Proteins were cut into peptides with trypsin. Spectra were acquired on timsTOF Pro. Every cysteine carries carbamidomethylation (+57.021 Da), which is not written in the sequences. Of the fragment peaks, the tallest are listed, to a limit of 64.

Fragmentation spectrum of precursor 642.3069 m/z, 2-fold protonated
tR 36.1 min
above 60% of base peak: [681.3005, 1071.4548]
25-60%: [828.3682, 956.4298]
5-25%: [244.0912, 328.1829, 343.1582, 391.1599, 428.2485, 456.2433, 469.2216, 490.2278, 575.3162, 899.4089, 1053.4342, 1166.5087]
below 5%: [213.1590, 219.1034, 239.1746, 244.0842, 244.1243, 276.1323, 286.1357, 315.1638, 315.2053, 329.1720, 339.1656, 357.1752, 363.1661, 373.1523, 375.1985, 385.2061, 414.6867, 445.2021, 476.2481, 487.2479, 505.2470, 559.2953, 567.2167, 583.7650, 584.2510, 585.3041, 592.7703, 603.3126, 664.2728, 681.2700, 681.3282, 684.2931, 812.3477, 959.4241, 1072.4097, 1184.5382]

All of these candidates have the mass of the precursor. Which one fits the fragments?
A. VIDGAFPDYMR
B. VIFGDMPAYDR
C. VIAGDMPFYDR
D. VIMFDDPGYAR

Candidate A. The b and y ions that match come to 15 for A, 4 for B, 7 for C and 4 for D.

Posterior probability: 99%
Explained peaks: b2 (213.16); DGA internal (244.09); GAF internal (276.13); b3 (328.18); IDGA internal (357.18); b4 (385.21); DGAF internal (391.16); y6++ (414.69); a5 (428.25); b5 (456.24); y3 (469.22); y4-NH3 (567.22); a6 (575.32); y10-H2O++ (583.77); y4 (584.25); b6-H2O (585.30); y10++ (592.77); b6 (603.31); y5-NH3 (664.27); y5 (681.30); y6 (828.37); y7 (899.41); y8 (956.43); y9-H2O (1053.43); y9 (1071.45); y10 (1184.54)